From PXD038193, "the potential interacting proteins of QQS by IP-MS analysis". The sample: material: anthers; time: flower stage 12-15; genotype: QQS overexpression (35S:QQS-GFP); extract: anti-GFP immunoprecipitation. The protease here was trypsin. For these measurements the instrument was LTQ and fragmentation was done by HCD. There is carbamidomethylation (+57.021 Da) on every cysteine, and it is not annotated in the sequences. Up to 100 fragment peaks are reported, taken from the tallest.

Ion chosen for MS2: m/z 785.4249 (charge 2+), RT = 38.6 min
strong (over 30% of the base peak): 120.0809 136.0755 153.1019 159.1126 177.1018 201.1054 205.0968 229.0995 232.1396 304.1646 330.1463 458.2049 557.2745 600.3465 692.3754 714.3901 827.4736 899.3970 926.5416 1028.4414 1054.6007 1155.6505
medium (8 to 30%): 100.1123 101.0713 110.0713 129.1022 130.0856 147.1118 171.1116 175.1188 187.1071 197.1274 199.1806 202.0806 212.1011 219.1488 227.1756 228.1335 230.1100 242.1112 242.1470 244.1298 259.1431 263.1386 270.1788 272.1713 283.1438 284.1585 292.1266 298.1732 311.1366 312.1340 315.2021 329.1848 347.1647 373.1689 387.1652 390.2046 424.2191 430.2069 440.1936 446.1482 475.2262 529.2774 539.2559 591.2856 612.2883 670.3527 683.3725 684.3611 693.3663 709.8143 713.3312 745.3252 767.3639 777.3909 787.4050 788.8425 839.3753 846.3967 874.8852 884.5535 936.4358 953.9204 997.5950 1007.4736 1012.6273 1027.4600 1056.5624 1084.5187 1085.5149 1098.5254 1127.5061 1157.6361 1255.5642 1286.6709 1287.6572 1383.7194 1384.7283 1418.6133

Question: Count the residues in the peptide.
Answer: A total of 15 residues.

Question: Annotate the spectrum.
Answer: 175.1188 y1, 390.2046 y3, 600.3465 y5, 714.3901 y6, 827.4736 y7, 926.5416 y8, 1054.6007 y10, 1155.6505 y11, 692.3754 y13++, 187.1071 b2, 284.1585 b3, 259.1431 y2-NH3, 683.3725 y13-H2O++, 159.1126 a2, 228.1335 int. GAV, 329.1848 int. INT, 330.1463 int. PMT, 458.2049 int. PMTGA, 557.2745 int. PMTGAV

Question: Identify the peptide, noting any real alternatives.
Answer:
1. SVPMTGAVLNPINTR (0.99)

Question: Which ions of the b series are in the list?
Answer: b2 and b3.